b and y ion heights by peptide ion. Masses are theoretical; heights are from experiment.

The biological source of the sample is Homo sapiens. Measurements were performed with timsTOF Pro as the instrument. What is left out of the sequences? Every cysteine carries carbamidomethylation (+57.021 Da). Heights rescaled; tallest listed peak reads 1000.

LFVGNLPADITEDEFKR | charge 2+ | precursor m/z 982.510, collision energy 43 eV
450.282 [615] (y3+)
579.325 [688] (y4+)
644.377 [615] (b6+)
694.352 [1000] (y5+)
823.394 [743] (y6+)
924.442 [459] (y7+)
1037.526 [624] (y8+)
1320.643 [229] (y11+)

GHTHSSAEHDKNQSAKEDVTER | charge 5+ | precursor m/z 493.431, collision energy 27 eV
304.162 [1000] (y2+)
404.173 [305] (b8++)
405.209 [458] (y3+)
433.194 [695] (b4+)
504.278 [397] (y4+)
619.305 [656] (y5+)
748.347 [145] (y6+)
876.442 [397] (y7+)

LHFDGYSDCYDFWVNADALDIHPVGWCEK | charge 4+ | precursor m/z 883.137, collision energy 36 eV
251.150 [622] (b2+)
276.155 [708] (y2+)
436.186 [496] (y3+)
629.745 [1000] (b10++)
677.335 [842] (y11++)
679.287 [315] (y5+)
687.259 [685] (b11++)
712.853 [677] (y12++)
733.330 [378] (b6+)
760.793 [740] (b12++)
770.367 [87] (y13++)
805.885 [551] (y14++)
820.362 [622] (b7+)
862.907 [457] (y15++)
875.408 [748] (y7+)
912.441 [630] (y16++)
935.389 [512] (b8+)
995.907 [653] (b16++)
1005.481 [465] (y17++)
1012.467 [276] (y8+)
1053.420 [87] (b17++)
1079.015 [653] (y18++)
1088.939 [543] (b18++)
1125.551 [323] (y9+)
1373.510 [409] (b11+)
1520.579 [165] (b12+)

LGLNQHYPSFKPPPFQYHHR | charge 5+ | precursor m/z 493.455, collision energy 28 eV
312.178 [708] (y2+)
444.217 [578] (y6++)
449.237 [354] (y3+)
492.744 [1000] (y7++)
541.270 [460] (y8++)
579.291 [311] (b10++)
589.796 [925] (y9++)
612.300 [379] (y4+)
663.357 [236] (b6+)
740.359 [335] (y5+)
770.894 [714] (y12++)
819.420 [348] (y13++)
826.421 [292] (b7+)
862.451 [335] (b15++)
887.427 [516] (y6+)
900.952 [900] (y14++)
984.480 [199] (y7+)
1010.505 [360] (b9+)
1081.533 [261] (y8+)
1178.585 [255] (y9+)

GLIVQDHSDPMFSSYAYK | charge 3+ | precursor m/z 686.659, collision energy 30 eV
284.197 [640] (b3+)
382.208 [353] (b7++)
531.764 [1000] (b10++)
544.277 [373] (y4+)
547.255 [646] (y9++)
631.309 [520] (y5+)
718.341 [147] (y6+)
774.327 [460] (y13++)
838.357 [367] (y14++)
865.409 [407] (y7+)
887.891 [727] (y15++)
944.433 [620] (y16++)
965.469 [327] (b9+)
1062.521 [667] (b10+)
1193.562 [153] (b11+)

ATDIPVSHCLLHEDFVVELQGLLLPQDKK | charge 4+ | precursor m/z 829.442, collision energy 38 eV
288.119 [460] (b3+)
390.235 [885] (y3+)
401.203 [593] (b4+)
570.343 [336] (y10++)
597.324 [540] (b6+)
615.346 [938] (y5+)
728.430 [823] (y6+)
737.361 [168] (b13++)
794.875 [761] (b14++)
821.415 [398] (b8+)
841.514 [416] (y7+)
868.409 [522] (b15++)
917.943 [1000] (b16++)
954.598 [186] (y8+)
967.477 [637] (b17++)
1011.620 [469] (y9+)
1031.999 [699] (b18++)
1088.541 [690] (b19++)
1139.678 [381] (y10+)
1181.081 [504] (b21++)
1237.623 [920] (b22++)
1316.202 [593] (y22++)

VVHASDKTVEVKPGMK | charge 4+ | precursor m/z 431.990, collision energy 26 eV
278.153 [524] (y2+)
335.175 [605] (y3+)
336.203 [306] (b3+)
369.201 [340] (b7++)
432.228 [844] (y4+)
444.255 [1000] (y8++)
558.826 [640] (y10++)
560.323 [605] (y5+)
609.299 [435] (b6+)
647.362 [428] (b12++)
659.391 [129] (y6+)
788.433 [177] (y7+)
838.442 [177] (b8+)
887.502 [367] (y8+)

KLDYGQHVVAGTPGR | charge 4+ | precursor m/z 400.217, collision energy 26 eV
232.140 [489] (y2+)
329.188 [1000] (y7++)
329.193 [767] (y3+)
353.182 [158] (b6++)
357.213 [707] (b3+)
421.711 [737] (b7++)
430.241 [226] (y4+)
520.277 [519] (b4+)
520.780 [519] (b9++)
558.299 [323] (y6+)
577.298 [579] (b5+)
657.368 [316] (y7+)
705.357 [932] (b6+)
842.416 [714] (b7+)

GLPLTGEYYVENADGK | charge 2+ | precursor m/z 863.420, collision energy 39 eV
268.166 [750] (b3+)
319.161 [1000] (y3+)
381.250 [667] (b4+)
633.284 [676] (y6+)
668.361 [704] (b7+)
732.352 [629] (y7+)
895.416 [704] (y8+)
1058.479 [491] (y9+)
1244.543 [370] (y11+)
1345.591 [621] (y12+)

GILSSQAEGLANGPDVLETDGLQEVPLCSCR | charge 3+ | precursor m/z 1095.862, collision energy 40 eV
284.197 [628] (b3+)
371.229 [214] (b4+)
396.678 [650] (y6++)
422.182 [664] (y3+)
458.261 [279] (b5+)
582.212 [493] (y4+)
586.320 [514] (b6+)
631.305 [307] (y10++)
657.357 [486] (b7+)
695.296 [878] (y5+)
717.329 [471] (y12++)
767.853 [721] (y13++)
786.399 [179] (b8+)
792.349 [1000] (y6+)
832.374 [514] (y14++)
843.421 [157] (b9+)
888.916 [450] (y15++)
891.418 [286] (y7+)
956.505 [607] (b10+)
1020.460 [264] (y8+)
1027.542 [500] (b11+)
1073.001 [443] (y19++)
1130.023 [457] (y20++)
1141.585 [464] (b12+)
1148.519 [814] (y9+)
1165.541 [314] (y21++)
1198.606 [179] (b13+)
1250.594 [243] (y23++)
1318.624 [379] (y11+)
1622.838 [571] (b17+)

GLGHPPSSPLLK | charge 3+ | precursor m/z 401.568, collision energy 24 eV
419.755 [642] (y8++)
462.246 [542] (b5+)
470.334 [817] (y4+)
516.795 [783] (y10++)
557.366 [300] (y5+)
559.299 [675] (b6+)
644.398 [692] (y6+)
646.331 [167] (b7+)
733.363 [358] (b8+)
741.451 [742] (y7+)
838.503 [1000] (y8+)

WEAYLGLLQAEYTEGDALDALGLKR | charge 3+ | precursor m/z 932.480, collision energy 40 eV
316.129 [759] (b2+)
387.166 [741] (b3+)
550.230 [438] (b4+)
586.404 [857] (y5+)
772.468 [1000] (y7+)
825.920 [688] (y15++)
833.419 [402] (b7+)
885.552 [804] (y8+)
925.468 [777] (y17++)
982.010 [581] (y18++)
1067.063 [312] (y20++)
1071.616 [277] (y10+)
1123.605 [607] (y21++)
1128.637 [393] (y11+)